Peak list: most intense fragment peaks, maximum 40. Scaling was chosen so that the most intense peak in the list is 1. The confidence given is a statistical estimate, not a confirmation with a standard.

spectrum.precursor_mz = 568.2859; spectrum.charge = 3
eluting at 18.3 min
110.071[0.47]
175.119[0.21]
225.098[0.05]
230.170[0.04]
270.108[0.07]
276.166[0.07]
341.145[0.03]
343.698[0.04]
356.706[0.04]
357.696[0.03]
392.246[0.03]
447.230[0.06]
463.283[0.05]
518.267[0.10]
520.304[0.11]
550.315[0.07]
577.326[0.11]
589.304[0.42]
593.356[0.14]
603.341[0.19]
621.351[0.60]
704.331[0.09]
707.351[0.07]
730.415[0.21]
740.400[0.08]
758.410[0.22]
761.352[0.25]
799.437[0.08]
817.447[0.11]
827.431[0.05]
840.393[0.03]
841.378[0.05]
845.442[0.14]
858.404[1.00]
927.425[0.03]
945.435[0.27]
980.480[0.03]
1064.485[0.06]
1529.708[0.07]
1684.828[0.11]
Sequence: (+304.21)-GTGTHSPGDAAGSQR
Confidence in the match: 99%
Alternatives: none
PTMs: a TMTpro tag on the N-terminus
Chemical formula: C62[13C]7H112N22[15N]2O26
Calculated monoisotopic mass: 1701.8355 Da
Explained intensity: 87%
Backbone bonds with an ion: 11 of 14
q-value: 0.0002
From protein: Cytochrome c oxidase subunit 4 isoform 2, mitochondrial (Cox4i2, Q91W29)
Stretches of unproven order: G1-T2, G12-Q14
Labelled peaks:
110.071  imm(H)
175.119  y1
225.098  int(HS)
270.108  int(PGD)
341.145  int(PGDA)
447.230  y4
463.283  b2
518.267  y5
520.304  b3
589.304  y6
593.356  a4
603.341  b4-H2O
621.351  b4
704.331  y7
730.415  a5
740.400  b5-H2O
758.410  b5
761.352  y8
817.447  a6
827.431  b6-H2O
840.393  y9-H2O
841.378  y9-NH3
845.442  b6
858.404  y9
927.425  y10-H2O
945.435  y10
1064.485  y11-H2O

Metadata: Material from Mus musculus was analysed. Conditions of this sample: material: chondrocytes; extract: total protein (unenriched); fraction: 03. Proteolysis: trypsin. The spectra were recorded on Orbitrap Fusion Lumos.